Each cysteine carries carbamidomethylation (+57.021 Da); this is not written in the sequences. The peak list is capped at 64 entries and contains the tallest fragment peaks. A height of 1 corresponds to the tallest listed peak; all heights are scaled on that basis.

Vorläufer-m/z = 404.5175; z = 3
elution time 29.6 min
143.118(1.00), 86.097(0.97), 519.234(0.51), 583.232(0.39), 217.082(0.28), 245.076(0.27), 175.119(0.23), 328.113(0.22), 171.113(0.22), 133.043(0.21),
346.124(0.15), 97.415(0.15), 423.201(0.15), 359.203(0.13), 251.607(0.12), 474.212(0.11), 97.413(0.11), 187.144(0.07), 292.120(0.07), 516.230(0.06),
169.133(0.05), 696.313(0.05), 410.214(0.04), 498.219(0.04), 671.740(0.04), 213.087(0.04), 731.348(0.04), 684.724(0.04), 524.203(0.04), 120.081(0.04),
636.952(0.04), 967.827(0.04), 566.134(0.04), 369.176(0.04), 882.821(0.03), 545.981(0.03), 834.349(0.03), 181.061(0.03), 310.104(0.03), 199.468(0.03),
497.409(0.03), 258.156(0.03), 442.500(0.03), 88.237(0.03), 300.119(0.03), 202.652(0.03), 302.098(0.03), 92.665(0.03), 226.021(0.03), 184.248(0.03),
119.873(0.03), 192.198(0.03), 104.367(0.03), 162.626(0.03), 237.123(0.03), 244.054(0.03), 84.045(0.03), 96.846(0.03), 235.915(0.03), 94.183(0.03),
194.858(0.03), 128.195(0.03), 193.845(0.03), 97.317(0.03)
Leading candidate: GIDETICTM(ox)R
Confidence: 99%
Elemental formula: C47H82N14O19S2; Share of listed intensity explained: 73%; Bond coverage: 5 of 9; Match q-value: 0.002; Neutral mass: 1210.531 Da; Termini: one end was not made by the enzyme
Peak labels:
143.118(1.00) a2, 86.097(0.97) imm L/I, 519.234(0.51) y4-CH4SO, 583.232(0.39) y4, 217.082(0.28) internal DE-CO, 245.076(0.27) internal DE, 175.119(0.23) y1, 328.113(0.22) internal DET-H2O, 171.113(0.22) b2, 133.043(0.21) imm C(cam),
346.124(0.15) internal DET, 97.415(0.15) ?, 423.201(0.15) y3, 359.203(0.13) y3-CH4SO, 251.607(0.12) ?, 474.212(0.11) ?, 97.413(0.11) ?, 187.144(0.07) ?, 292.120(0.07) y4^2, 516.230(0.06) b5,
169.133(0.05) ?, 696.313(0.05) y5, 410.214(0.04) ?, 498.219(0.04) b5-H2O, 671.740(0.04) ?, 213.087(0.04) ?, 731.348(0.04) ?, 684.724(0.04) ?, 524.203(0.04) ?, 120.081(0.04) ?,
636.952(0.04) ?, 967.827(0.04) ?, 566.134(0.04) ?, 369.176(0.04) ?, 882.821(0.03) ?, 545.981(0.03) ?, 834.349(0.03) ?, 181.061(0.03) ?, 310.104(0.03) ?, 199.468(0.03) ?,
497.409(0.03) ?, 258.156(0.03) y2-CH4SO, 442.500(0.03) ?, 88.237(0.03) ?, 300.119(0.03) ?, 202.652(0.03) ?, 302.098(0.03) ?, 92.665(0.03) ?, 226.021(0.03) ?, 184.248(0.03) ?,
119.873(0.03) ?, 192.198(0.03) ?, 104.367(0.03) ?, 162.626(0.03) ?, 237.123(0.03) ?, 244.054(0.03) ?, 84.045(0.03) imm E-H2O, 96.846(0.03) ?, 235.915(0.03) ?, 94.183(0.03) ?,
194.858(0.03) ?, 128.195(0.03) ?, 193.845(0.03) ?, 97.317(0.03) ?

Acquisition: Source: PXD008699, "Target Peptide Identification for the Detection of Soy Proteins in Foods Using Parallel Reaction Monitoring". Organism(s): Glycine max. Conditions of this sample: material: seed (soy ingredient); extract: Tris-HCl urea DTT PVPP buffer, tryptic digest. Protein cleavage by trypsin. Instrument: Q Exactive (fragmentation by HCD).